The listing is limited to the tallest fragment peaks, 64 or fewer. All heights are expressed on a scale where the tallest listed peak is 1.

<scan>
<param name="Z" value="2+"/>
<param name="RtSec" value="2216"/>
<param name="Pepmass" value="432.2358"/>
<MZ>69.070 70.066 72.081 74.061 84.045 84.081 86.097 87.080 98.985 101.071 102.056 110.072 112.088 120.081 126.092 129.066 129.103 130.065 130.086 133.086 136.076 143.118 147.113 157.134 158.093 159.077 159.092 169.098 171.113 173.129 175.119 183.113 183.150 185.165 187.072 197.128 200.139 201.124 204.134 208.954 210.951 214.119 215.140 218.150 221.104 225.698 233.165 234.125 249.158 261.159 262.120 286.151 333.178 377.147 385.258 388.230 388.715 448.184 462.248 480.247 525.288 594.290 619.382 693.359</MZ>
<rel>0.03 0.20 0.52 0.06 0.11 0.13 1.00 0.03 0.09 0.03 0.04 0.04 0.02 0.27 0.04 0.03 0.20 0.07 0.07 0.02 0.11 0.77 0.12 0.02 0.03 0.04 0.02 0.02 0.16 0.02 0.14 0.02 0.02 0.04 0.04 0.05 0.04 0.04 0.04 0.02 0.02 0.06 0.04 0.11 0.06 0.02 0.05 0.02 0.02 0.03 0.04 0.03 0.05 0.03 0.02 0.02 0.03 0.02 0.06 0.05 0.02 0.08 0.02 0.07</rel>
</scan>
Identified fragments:
imm(L/I) 86.097
a2 143.118
imm(V) 72.081
imm(F) 120.081
y1-H2O 129.103
b2 171.113
imm(K-NH3) 84.081
y1 147.113
y2 218.150
y5 594.290
y1-NH3 130.086
y6 693.359
internal VN 214.119
y4 480.247
y3 333.178
internal DA-CO 159.077
y2-H2O 200.139
internal NF 262.120
y2-NH3 201.124
internal DA 187.072
internal NFD 377.147
internal NFDA 448.184
internal NF-CO 234.125
Best candidate: GLVNFDAK
How sure: secure, 99%
Alternative assignments: -
Modified residues: none; Formula: C39H62N10O12; Calculated monoisotopic mass: 862.4549 Da; Precursor error: +2.5 ppm; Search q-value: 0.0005; Protein: Glutamate 5-kinase (proB, A0ABY6I5H9); Location: 330-337; Stretches of unproven order: G1-L2

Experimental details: The biological source of the sample is Streptomyces peucetius subsp. caesius. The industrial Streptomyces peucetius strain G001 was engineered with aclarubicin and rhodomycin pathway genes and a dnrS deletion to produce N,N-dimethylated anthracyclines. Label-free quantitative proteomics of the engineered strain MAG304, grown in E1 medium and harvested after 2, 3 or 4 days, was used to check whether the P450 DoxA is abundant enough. Digestion of the proteins employed trypsin. Acquisition details: instrument Q Exactive HF, fragmentation HCD.